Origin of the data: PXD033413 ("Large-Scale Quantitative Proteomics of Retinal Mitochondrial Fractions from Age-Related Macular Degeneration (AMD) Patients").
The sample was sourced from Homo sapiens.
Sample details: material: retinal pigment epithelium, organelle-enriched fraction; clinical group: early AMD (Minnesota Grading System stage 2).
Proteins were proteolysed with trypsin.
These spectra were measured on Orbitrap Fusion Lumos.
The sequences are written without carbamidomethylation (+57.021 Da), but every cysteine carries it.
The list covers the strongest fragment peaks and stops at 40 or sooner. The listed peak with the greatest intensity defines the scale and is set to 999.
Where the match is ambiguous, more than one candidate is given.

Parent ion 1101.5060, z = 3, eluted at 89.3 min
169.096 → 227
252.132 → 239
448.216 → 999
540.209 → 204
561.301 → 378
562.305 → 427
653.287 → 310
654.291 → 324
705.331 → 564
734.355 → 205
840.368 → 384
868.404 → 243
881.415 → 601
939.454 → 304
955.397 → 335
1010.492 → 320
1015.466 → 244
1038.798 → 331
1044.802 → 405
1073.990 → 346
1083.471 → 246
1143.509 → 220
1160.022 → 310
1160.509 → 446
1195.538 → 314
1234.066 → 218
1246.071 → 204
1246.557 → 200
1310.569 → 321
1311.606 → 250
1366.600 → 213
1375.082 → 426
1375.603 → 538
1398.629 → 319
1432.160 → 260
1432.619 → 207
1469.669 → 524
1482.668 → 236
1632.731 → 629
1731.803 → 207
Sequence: no reliable match
Precursor neutral mass: 3301.496 Da